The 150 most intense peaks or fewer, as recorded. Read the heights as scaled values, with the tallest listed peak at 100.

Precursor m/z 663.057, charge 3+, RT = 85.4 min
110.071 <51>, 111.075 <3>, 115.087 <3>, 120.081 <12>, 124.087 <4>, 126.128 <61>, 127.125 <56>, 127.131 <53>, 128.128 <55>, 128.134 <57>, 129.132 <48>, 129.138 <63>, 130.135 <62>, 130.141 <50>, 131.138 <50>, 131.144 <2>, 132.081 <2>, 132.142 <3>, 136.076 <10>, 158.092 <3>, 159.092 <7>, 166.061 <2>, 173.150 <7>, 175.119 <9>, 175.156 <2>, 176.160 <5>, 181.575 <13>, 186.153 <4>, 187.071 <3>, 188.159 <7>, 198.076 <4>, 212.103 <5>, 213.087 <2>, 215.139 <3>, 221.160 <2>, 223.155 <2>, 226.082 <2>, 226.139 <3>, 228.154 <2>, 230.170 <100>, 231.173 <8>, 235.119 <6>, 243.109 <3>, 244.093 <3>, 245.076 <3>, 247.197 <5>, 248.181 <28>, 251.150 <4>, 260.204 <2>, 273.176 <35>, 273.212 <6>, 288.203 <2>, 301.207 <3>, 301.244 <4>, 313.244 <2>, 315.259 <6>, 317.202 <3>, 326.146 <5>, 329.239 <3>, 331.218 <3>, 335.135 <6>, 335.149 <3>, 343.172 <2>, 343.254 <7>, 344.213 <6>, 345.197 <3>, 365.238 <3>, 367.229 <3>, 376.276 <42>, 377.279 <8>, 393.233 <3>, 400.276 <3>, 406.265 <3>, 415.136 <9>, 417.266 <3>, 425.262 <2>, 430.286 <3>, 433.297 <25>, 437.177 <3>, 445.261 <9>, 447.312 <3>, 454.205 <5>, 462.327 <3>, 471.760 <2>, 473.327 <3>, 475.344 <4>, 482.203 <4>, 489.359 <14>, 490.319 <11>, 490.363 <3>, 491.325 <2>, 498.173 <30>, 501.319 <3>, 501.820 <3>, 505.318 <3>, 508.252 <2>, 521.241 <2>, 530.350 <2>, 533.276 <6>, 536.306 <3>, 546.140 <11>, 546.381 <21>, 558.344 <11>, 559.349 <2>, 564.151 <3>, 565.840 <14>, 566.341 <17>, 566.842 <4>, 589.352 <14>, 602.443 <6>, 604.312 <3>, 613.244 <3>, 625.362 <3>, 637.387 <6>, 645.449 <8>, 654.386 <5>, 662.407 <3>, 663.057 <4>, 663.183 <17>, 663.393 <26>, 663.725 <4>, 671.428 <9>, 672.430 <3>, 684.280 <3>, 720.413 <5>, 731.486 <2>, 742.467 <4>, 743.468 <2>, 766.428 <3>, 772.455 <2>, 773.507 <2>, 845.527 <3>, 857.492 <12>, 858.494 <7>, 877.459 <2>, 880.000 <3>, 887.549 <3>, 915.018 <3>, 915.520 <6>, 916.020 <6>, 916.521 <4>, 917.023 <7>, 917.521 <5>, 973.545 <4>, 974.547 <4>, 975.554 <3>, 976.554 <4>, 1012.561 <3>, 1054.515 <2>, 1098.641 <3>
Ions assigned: 376.276 = y1 +K[+229.1629], 489.359 = y2 +L, 602.443 = y3 +L, 731.486 = y4 +E, 845.527 = y5 +N, 501.319 = y6^2+ +R, 565.840 = y7^2+ +E, 344.213 = b1 +[+229.1629]-N, 445.261 = b2 +T, 558.344 = b3 +L, 671.428 = b4 +L, 742.467 = b5 +A, 857.492 = b6 +D, 417.266 = a2, 530.350 = a3, 663.057 = parent^3+, 230.170 = intact tag, 126.128 = reporter ion, 127.125 = reporter ion, 127.131 = reporter ion, 128.128 = reporter ion, 128.134 = reporter ion, 129.132 = reporter ion, 129.138 = reporter ion, 130.135 = reporter ion, 130.141 = reporter ion, 131.138 = reporter ion, 131.144 = reporter ion, 132.142 = reporter ion iso1, 231.173 = intact tag iso1, 377.279 = y1 iso1, 490.363 = y2 iso1, 501.820 = y6^2+ iso1, 559.349 = b3 iso1, 566.341 = y7^2+ iso1, 566.842 = y7^2+ iso2, 672.430 = b4 iso1, 743.468 = b5 iso1, 858.494 = b6 iso1
Call: [+229.1629]-NTLLADERNELLK[+229.1629]
How sure: 99%
Close rivals: none close
Modifications: a TMT 6/10/11-plex tag on the N-terminus and a TMT 6/10/11-plex tag on K13
Molecular formula: C81[13C]8H153N21[15N]2O27
Calculated mass: 1986.1515 Da
Cleavages seen: 12 of 12
Species: Mus musculus
Residues the ladder does not order: none

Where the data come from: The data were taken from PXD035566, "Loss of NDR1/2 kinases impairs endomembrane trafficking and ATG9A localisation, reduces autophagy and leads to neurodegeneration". Sample from Mus musculus. Hippocampus lysis, trypsin digestion, TMT 10-plex labelling, pooling, C18 cleanup, sequential TiO2/Fe-NTA phosphoenrichment (flow-through for total proteome), high-pH reversed-phase fractionation; DDA on Orbitrap Eclipse with HCD MS2 or SPS MS3. Conditions of this sample: strain: C57BL/6J background; material: hippocampus; time: postnatal day 20; extract: total proteome (phospho-enrichment flow-through), high-pH reversed-phase fraction; tmt mix: 5 control and 5 Ndr1/2 double knockout hippocampi; fraction: high-pH fraction 4. The proteins underwent trypsin digestion. How were the spectra acquired? On Orbitrap Eclipse, using HCD.